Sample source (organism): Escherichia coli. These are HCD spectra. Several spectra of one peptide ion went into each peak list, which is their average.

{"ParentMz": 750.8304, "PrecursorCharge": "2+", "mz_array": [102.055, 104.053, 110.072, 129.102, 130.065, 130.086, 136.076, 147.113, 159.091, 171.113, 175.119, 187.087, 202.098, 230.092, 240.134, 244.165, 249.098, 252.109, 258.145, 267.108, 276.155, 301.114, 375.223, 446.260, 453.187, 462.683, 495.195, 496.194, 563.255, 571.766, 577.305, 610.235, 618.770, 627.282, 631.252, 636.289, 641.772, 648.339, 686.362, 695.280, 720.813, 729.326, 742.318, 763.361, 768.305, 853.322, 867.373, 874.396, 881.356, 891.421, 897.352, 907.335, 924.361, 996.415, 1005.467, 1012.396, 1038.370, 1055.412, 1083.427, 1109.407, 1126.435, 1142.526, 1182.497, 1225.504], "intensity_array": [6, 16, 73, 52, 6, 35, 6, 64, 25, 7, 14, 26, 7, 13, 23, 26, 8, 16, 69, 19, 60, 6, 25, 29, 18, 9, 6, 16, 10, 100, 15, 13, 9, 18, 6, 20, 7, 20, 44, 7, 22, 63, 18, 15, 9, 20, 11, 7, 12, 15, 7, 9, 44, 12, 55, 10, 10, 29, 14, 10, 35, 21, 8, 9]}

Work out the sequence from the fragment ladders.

Since the precursor at m/z 750.8304 has charge 2+, its neutral mass is 1499.646 Da.

y series, C-terminal residue first, counted from water plus a proton (19.018):
y1 147.113: +128.095 = K
y2 276.155: +129.042 = E
y3 375.223: +99.068 = V
y4 446.260: +71.037 = A
y5 577.305: +131.045 = M
y6 648.339: +71.034 = A
y7 763.361: +115.022 = D
y8 891.421: +128.060 = Q
y9 1005.467: +114.046 = N
y10 1142.526: +137.059 = H
Intact peptide (MH+) less the final y ion: 358.13 = unidentified residues

b ladder (N-terminus first), start = proton (1.007):
b ion 230.092: +229.085 = perhaps D + N (order unknown)
b ion 496.194: +266.102 = perhaps E + H (order unknown)
b ion 610.235: +114.041 = N
b ion 853.322: +243.087 = perhaps D + Q, or E + N, or G + W (order unknown)
b ion 924.361: +71.039 = A
b ion 1126.435: +202.074 = perhaps A + M, or C + V, or D + S (order unknown)
b ion 1225.504: +99.069 = V
Interval from the last b ion to the full peptide (MH+ less H2O): 257.14 = perhaps E + K, or R + T (order unknown)

Given the precursor mass, the b ion at 230.092 and the y ion at 1142.526 break bonds that are 129.04 apart: E

Sequence with mass gaps: [229.085 Da]EHNQDAMAVEK.

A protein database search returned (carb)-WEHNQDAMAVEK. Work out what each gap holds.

229.085 Da is (carb)-W, whose residues add up to 229.085.
Its calculated mass is 1499.646 Da, and the precursor gives 1499.646.

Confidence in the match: 99%
Fragment assignments:
| m/z | ion |
|---|---|
| 102.055 | imm E |
| 104.053 | imm M |
| 110.072 | imm H |
| 129.102 | y1-H2O |
| 130.086 | y1-NH3 |
| 147.113 | y1 |
| 159.091 | imm W |
| 171.113 | int. AV |
| 202.098 | a1 |
| 230.092 | b1 |
| 249.098 | int. EH-H2O |
| 252.109 | int. HN |
| 258.145 | y2-H2O |
| 267.108 | int. EH |
| 276.155 | y2 |
| 375.223 | y3 |
| 446.260 | y4 |
| 462.683 | b7 2+ |
| 495.195 | int. HNQD |
| 496.194 | b3 |
| 563.255 | y10-NH3 2+ |
| 571.766 | y10 2+ |
| 577.305 | y5 |
| 610.235 | b4 |
| 627.282 | y11-H2O 2+ |
| 636.289 | y11 2+ |
| 648.339 | y6 |
| 742.318 | p-NH3 2+ |
| 763.361 | y7 |
| 853.322 | b6 |
| 874.396 | y8-NH3 |
| 891.421 | y8 |
| 907.335 | b7-NH3 |
| 924.361 | b7 |
| 1005.467 | y9 |
| 1038.370 | b8-NH3 |
| 1109.407 | b9-NH3 |
| 1126.435 | b9 |
| 1142.526 | y10 |
| 1225.504 | b10 |